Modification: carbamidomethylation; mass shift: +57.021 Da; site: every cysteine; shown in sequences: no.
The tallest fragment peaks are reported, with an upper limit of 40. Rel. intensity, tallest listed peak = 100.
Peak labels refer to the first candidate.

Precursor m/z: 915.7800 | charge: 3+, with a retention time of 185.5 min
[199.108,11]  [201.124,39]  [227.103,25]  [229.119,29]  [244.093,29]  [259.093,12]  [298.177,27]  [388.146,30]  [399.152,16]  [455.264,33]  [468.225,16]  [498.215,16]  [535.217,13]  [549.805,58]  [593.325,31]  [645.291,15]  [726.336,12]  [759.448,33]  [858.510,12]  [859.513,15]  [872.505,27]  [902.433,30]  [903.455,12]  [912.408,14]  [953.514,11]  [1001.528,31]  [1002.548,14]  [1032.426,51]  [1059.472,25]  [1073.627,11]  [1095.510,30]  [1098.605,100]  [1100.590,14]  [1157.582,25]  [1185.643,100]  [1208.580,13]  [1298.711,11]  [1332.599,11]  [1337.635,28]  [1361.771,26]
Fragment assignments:
m/z 872.505: y7
m/z 1098.605: y9 +PE
m/z 549.805: y9++
m/z 1185.643: y10 +S
m/z 593.325: y10++
m/z 1298.711: y11 +I
m/z 229.119: b2 +EV
m/z 912.408: b8
m/z 1059.472: b9 +F
m/z 201.124: a2
m/z 199.108: internal PE-CO
m/z 227.103: internal PE
m/z 244.093: internal QD
m/z 259.093: internal EE
m/z 298.177: internal ISP
m/z 388.146: internal GSQD
m/z 399.152: internal PEGD
m/z 498.215: internal PEGDV
m/z 645.291: internal PEGDVF
Match: EVWPEGDVFGSQDISPEEEIQLLK at M+1 0.85; or something else 0.15
Molecular formula: C123H186N28O43
Theoretical neutral mass: 2743.3229 Da
Bonds covered: 7 of 23
From protein: Protein timeless homolog (TIMELESS, Q9UNS1)
Neutral mass: 2744.318 Da (M+1 peak)

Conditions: Sample origin: Homo sapiens. Conditions of this sample: material: cultured cells; medium: RPMI 1640 with 10% fetal calf serum. Peptides were produced with trypsin as the protease. Precursors were fragmented using HCD.